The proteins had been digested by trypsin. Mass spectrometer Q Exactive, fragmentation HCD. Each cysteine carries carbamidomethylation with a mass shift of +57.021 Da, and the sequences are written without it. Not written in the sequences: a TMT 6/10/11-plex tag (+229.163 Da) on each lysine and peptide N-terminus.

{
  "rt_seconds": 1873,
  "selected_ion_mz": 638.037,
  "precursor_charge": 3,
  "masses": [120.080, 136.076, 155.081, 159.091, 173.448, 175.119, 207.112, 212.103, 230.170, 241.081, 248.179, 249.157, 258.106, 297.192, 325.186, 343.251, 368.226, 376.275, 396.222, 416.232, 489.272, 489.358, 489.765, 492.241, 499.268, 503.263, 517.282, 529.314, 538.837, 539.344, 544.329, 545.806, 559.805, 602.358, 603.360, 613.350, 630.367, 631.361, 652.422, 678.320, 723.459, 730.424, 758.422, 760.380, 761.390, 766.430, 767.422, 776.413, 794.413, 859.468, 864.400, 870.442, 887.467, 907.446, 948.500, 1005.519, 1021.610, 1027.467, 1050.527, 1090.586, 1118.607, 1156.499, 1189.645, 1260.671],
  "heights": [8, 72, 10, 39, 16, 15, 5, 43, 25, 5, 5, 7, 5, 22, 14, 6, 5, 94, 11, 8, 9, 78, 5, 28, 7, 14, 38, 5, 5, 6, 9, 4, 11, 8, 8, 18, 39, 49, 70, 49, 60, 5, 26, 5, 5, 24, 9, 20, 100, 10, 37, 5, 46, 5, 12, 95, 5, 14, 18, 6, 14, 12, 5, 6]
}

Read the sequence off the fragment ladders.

Neutral precursor mass: 1911.089 Da, from m/z 638.037 at charge 3+.

y ions in order from the C-terminus, measured from water plus a proton (19.018):
y1 376.275: +357.257 = K(+229.16)
y2 489.358: +113.083 = L/I
y3 652.422: +163.064 = Y
y4 723.459: +71.037 = A
y? 1021.610: +298.151 = a gap that this step does not resolve
The last y ion falls 890.49 short of MH+, which corresponds to a gap that this step does not resolve

b-ion ladder, read starting at the N-terminus, from a single proton (1.007):
b1 343.251: +342.244 = L/I with the terminal +229.16
b3 544.329: +201.078 = tentatively N + S, order unknown
b4 631.361: +87.032 = S
b5 794.413: +163.052 = Y
b7 948.500: +154.087 = tentatively G + P, order unknown
b8 1005.519: +57.019 = G
b9 1118.607: +113.088 = L/I
b10 1189.645: +71.038 = A
b11 1260.671: +71.026 = A
From the final b ion to the full peptide (MH+, water subtracted): 633.41 = a gap that this step does not resolve

Joining the ladders at b 794.413 and y 1021.610: 97.08 = P
Joining the ladders at b 948.500 and y 1021.610: 57.01 = G

What the steps support is L{201.078}SYPGGLAAYLK; they leave the rest open. L is written for L/I.

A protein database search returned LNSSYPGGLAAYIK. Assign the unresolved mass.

Gap 201.078 -> NS (201.075)
Peptide mass: 1911.087 Da (calculated).

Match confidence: very high
Peak labels:
| m/z | ion |
|---|---|
| 136.076 | imm Y |
| 155.081 | internal PG |
| 212.103 | internal PGG |
| 230.170 | cleaved tag |
| 325.186 | internal PGGL |
| 343.251 | b1 |
| 376.275 | y1 |
| 396.222 | internal PGGLA |
| 489.358 | y2 |
| 544.329 | b3 |
| 613.350 | b4-H2O |
| 631.361 | b4 |
| 652.422 | y3 |
| 723.459 | y4 |
| 766.430 | a5 |
| 776.413 | b5-H2O |
| 794.413 | b5 |
| 948.500 | b7 |
| 1005.519 | b8 |
| 1021.610 | y8 |
| 1118.607 | b9 |
| 1189.645 | b10 |
| 1260.671 | b11 |